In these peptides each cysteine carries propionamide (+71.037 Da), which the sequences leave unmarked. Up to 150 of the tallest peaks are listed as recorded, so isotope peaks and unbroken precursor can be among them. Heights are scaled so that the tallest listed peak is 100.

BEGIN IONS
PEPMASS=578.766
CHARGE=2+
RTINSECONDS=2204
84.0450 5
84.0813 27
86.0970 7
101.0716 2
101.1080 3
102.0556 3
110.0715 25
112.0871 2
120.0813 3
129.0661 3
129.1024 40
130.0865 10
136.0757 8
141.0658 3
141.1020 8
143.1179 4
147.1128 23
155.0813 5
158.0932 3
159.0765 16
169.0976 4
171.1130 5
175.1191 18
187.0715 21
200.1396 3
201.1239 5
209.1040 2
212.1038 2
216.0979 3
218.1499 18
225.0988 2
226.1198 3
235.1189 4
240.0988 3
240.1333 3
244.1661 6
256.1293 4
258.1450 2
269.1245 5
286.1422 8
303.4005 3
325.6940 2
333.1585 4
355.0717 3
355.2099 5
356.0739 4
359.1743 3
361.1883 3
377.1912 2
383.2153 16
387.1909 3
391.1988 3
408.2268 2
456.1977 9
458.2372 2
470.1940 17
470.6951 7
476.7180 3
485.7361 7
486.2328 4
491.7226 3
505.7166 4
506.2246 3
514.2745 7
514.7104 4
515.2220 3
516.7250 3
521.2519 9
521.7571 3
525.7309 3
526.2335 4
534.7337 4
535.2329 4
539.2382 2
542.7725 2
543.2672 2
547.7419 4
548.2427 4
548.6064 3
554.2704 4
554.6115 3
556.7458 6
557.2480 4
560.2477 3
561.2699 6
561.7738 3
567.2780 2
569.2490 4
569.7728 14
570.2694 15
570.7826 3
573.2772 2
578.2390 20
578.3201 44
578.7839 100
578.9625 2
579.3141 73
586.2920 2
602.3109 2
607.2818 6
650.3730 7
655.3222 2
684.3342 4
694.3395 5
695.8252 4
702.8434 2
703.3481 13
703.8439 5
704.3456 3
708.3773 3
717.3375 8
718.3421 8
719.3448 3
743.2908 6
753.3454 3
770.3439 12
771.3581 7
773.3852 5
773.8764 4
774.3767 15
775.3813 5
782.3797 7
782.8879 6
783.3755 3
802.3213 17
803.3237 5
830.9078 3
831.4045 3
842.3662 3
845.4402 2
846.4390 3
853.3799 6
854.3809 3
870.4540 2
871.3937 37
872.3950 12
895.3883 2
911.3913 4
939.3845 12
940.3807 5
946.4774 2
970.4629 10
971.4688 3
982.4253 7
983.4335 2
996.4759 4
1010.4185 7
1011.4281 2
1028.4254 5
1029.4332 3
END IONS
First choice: DAVTYTEHAK and a sodium ion in place of a proton (+21.982 Da), position not fixed by the fragments
Reliability: probable
Organism: Homo sapiens
Marked peaks: Imm-K-NH3 at 84.0813, Imm-K at 101.1080, Imm-H at 110.0715, y1-H2O at 129.1024, y1-NH3 at 130.0865, Imm-Y at 136.0757, y1 at 147.1128, a2 at 159.0765, b2 at 187.0715, y2-H2O at 200.1396, y2-NH3 at 201.1239, y2 at 218.1499, a3 at 258.1450, b3 at 286.1422, y3 at 355.2099, b4 at 387.1909, b8(2+) at 470.1940, b8(2+) iso1 at 470.6951, y8(2+) at 485.7361, b9(2+) at 505.7166, y9(2+) at 521.2519, y9(2+) iso1 at 521.7571, y5 at 607.2818, y6 at 770.3439, b7 at 802.3213, b7 iso1 at 803.3237, y7-H2O at 853.3799, y7-H2O iso1 at 854.3809, y7 at 871.3937, y7 iso1 at 872.3950, a8 at 911.3913, b8 at 939.3845, b8 iso1 at 940.3807, y8 at 970.4629, y8 iso1 at 971.4688, a9 at 982.4253, a9 iso1 at 983.4335, b9 at 1010.4185, b9 iso1 at 1011.4281

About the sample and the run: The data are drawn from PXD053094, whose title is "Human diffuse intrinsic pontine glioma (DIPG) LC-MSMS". Sample species: Homo sapiens. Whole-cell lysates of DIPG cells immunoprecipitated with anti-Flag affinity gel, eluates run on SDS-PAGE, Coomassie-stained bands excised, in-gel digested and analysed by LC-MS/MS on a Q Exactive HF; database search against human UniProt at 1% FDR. Protease for the digest: trypsin. Instrument: Q Exactive HF, HCD.